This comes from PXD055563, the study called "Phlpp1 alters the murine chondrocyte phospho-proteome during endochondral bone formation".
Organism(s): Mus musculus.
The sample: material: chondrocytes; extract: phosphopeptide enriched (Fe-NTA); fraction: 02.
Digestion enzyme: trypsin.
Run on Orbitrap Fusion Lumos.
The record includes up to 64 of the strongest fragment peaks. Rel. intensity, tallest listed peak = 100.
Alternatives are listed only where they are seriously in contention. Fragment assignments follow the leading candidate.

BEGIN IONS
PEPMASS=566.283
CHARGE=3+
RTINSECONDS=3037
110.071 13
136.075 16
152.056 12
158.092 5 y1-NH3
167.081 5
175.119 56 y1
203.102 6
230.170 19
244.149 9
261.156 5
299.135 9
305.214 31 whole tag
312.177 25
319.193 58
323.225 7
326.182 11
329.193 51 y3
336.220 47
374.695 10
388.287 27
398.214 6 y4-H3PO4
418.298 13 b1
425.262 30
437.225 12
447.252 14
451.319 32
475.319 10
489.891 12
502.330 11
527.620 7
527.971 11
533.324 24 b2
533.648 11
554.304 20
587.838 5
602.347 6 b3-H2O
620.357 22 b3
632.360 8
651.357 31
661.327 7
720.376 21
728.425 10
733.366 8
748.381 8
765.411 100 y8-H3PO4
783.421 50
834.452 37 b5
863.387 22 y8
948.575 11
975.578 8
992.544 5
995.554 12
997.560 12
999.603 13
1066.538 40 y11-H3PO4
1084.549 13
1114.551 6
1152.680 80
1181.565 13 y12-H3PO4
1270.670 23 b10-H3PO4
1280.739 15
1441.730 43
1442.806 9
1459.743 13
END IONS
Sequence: [TMTpro]-LDSVDGPGRS[Phospho]PGR
Estimated confidence: high
Modifications: a TMTpro tag on the N-terminus and phosphorylation on S10 | Calculated monoisotopic mass: 1695.8266 Da | Backbone bonds with an ion: 6 of 12 | Protein: Tensin-3 (Tns3, Q5SSZ5) | Protein positions: 743-755 | Taxon: Mus musculus | Observed mass: 1695.827 Da | Order not shown by the fragments: V4-D5, G6-S10, P11-G12